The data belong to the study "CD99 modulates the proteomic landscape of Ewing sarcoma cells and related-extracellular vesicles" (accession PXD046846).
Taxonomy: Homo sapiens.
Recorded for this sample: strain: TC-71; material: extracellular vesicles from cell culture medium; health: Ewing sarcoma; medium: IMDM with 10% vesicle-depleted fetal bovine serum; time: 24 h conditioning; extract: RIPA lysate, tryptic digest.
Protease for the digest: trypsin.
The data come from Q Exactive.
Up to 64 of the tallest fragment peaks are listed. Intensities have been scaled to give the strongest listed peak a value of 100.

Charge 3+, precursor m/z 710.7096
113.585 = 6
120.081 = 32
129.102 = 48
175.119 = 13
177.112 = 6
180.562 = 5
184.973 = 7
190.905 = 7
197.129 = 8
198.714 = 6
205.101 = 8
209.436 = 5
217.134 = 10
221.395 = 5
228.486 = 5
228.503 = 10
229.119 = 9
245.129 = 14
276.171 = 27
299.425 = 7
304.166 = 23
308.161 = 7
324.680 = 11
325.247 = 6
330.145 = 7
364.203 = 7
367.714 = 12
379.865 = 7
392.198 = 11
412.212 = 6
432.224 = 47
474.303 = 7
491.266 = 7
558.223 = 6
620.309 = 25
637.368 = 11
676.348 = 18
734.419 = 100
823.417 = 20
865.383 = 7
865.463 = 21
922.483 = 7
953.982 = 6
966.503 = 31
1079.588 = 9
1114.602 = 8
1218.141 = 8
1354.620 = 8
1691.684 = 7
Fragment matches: y1 = 175.119 | y4 = 474.303 | y5 = 637.368 | y6 = 734.419 | y6(2+) = 367.714 | y7 = 865.463 | y8 = 966.503 | y9 = 1079.588 | b2 = 304.166 | b3 = 432.224 | b5 = 676.348 | b6 = 823.417 | b7 = 922.483 | a1 = 129.102 | a2 = 276.171 | PF-28 internal = 217.134 | VE internal = 229.119 | PF internal = 245.129 | PFF internal = 392.198 | PFFV internal = 491.266 | PFFVE internal = 620.309 | imm F = 120.081
Candidates:
1. (cam)-VFQPFFVELTMPYSVIR [moderate, 75%]
Measured neutral mass: 2129.107 Da